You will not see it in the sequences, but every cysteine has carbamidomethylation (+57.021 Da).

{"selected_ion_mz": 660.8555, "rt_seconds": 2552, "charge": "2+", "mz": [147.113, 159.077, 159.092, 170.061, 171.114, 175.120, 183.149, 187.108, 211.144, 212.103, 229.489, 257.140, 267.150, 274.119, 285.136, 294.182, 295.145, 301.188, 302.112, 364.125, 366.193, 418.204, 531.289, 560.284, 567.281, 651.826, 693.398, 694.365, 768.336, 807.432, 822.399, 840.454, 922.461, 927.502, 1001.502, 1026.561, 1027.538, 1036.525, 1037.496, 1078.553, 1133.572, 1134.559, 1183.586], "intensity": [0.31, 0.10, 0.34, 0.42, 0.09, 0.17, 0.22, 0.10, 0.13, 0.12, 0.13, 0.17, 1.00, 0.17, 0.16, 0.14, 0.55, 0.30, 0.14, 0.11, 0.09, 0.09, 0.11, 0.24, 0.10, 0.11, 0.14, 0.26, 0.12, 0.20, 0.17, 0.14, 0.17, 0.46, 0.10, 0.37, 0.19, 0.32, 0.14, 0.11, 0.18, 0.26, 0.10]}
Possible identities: {"FFVSFFNTALK": "99%"}
Molecular formula: C67H93N13O15
Monoisotopic mass: 1319.6914 Da
Precursor error: +3.8 ppm
Intensity explained: 33%
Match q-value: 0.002
Neutral mass: 1319.696 Da
Peak assignments: 147.11 [y_1], 267.15 [a_2], 295.15 [b_2], 693.40 [y_6], 840.45 [y_7], 927.50 [y_8], 1026.56 [y_9]

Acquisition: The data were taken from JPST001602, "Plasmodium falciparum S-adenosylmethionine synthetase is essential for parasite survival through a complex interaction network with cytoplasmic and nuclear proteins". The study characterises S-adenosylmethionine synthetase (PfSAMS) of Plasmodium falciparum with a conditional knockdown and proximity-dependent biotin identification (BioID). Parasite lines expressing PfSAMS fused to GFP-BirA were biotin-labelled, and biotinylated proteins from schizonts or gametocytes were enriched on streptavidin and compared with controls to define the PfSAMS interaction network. Protease: trypsin. The fragments were produced by HCD.